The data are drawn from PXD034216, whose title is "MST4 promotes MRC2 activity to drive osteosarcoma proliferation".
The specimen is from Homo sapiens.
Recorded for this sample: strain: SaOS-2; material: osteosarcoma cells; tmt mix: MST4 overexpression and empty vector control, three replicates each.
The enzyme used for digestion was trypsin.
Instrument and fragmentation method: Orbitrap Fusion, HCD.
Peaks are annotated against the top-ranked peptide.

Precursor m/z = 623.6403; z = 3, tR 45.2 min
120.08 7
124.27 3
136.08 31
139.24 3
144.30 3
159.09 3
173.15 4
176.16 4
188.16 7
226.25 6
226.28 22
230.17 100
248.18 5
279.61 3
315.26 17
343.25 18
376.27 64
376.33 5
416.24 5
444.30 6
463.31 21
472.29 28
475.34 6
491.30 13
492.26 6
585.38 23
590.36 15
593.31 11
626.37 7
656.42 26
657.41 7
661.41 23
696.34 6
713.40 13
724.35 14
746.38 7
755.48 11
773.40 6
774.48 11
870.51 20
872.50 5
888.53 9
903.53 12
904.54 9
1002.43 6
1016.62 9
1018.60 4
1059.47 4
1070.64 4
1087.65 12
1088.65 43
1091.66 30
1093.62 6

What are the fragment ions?
120.08 imm(F)
136.08 imm(Y)
230.17 intact tag
376.27 y1
463.31 y2
492.26 b2
593.31 b3
626.37 y3
713.40 y4
724.35 b4
1002.43 b6
1059.47 b7

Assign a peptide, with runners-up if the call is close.
1) [TMT6plex]-FDTMYDGPSYSK[TMT6plex]	almost certain

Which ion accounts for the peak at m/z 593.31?
Peak at m/z 593.31, assigned b3: the first 3 residues (FDT), charge 1+.